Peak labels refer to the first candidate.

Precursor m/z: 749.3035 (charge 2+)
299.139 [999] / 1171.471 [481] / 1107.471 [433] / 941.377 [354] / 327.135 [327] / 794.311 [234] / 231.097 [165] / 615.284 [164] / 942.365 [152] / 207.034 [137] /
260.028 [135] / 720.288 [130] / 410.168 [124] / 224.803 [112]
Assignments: y6 794.311, y7 941.377, y9 1171.471, b2 327.135, y5-CH4SO 615.284, y9-CH4SO 1107.471, b3-H2O 410.168, a2 299.139, int(TE) 231.097
Peptide: YYTEFDM(ox)ENNR
P(correct): 90%
Runners-up: nothing close
Mods: oxidation on M7; Formula: C64H88N16O24S; Precursor error: +3.1 ppm; Intensity explained: 83%; Bond coverage: 3 of 10; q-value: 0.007; Protein: Lysosomal aspartic protease (BV898_14429, A0A9X6RJB7); Neutral mass: 1496.592 Da; Residues the ladder does not order: T3-E4, D6-R11

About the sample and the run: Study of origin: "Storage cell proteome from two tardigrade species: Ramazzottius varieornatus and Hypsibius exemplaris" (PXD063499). Species in the dataset: Ramazzottius varieornatus and Hypsibius exemplaris. Recorded for this sample: material: storage cells; treatment: starved 48 h. Peptides were produced with trypsin as the protease. Acquired on Orbitrap Exploris 480 with HCD.